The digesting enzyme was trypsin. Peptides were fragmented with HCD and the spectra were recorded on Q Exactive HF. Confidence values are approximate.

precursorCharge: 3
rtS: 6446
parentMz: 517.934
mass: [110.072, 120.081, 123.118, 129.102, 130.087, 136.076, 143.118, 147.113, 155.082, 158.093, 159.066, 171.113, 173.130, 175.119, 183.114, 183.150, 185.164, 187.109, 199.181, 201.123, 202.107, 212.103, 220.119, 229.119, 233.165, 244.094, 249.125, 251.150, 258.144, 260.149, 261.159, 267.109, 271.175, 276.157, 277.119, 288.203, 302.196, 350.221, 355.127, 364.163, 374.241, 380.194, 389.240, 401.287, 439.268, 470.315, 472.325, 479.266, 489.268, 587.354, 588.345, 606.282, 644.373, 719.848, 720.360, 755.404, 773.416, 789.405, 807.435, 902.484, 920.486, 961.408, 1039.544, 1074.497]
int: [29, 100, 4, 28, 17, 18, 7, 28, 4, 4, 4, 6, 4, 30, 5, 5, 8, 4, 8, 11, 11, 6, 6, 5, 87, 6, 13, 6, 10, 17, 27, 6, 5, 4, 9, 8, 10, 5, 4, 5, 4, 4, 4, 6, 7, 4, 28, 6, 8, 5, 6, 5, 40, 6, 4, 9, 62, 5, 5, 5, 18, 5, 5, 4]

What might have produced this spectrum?
IGPNMHLDGIDIEK (99%)

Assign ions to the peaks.
H immonium: 110.07
y1-H2O+: 129.10
y1-NH3+: 130.09
a2+: 143.12
y1+: 147.11
b2+: 171.11
y2-H2O+: 258.14
y2+: 276.16
y3+: 389.24
y13++: 719.85
y7+: 789.41
y8+: 902.48
y9+: 1039.54